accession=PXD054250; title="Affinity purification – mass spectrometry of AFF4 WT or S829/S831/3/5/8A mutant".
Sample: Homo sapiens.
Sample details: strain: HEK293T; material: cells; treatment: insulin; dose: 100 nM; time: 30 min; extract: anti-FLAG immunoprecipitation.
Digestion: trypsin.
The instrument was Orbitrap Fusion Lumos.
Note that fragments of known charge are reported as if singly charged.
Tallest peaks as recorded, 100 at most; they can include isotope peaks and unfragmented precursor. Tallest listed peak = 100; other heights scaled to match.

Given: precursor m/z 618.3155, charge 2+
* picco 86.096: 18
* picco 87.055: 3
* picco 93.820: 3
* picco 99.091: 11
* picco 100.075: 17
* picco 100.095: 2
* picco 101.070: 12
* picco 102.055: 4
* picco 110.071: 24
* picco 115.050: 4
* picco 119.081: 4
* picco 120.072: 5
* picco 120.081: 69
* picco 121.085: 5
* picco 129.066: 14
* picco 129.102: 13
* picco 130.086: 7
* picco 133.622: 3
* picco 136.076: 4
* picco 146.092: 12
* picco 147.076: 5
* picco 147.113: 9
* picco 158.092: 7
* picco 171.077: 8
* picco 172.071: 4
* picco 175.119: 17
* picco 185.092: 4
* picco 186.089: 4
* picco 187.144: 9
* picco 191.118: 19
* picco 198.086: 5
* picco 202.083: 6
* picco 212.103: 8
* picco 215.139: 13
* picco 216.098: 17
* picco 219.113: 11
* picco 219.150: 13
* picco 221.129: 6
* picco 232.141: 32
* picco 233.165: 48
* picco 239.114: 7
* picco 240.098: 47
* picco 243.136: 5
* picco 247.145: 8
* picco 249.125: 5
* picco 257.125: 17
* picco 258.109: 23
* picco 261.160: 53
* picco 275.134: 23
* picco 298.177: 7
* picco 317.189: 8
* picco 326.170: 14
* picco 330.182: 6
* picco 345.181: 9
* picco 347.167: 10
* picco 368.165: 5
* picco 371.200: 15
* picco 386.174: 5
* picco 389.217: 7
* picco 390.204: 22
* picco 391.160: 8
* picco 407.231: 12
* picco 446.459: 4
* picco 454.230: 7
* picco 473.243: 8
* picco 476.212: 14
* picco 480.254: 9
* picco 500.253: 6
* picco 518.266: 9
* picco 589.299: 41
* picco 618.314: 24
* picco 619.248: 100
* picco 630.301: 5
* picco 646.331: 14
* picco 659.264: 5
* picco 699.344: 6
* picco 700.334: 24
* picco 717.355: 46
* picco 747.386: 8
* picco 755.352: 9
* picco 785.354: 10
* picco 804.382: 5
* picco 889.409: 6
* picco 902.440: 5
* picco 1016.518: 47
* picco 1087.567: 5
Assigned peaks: 261.160 = y2+, 275.134 = a3+, 86.096 = imm L/I, 216.098 = b2+, 129.102 = y1-H2O+, 101.070 = a1+, 147.113 = y1+, 130.086 = y1-NH3+, 330.182 = b6++, 902.440 = b9+, 1087.567 = y11-H2O+, 198.086 = b2-H2O+, 87.055 = imm N
Suggested sequence: QSSSRIAGDANK selected as M+2
Probability: 0.50
Precursor neutral mass: 1234.616 Da (M+2 peak)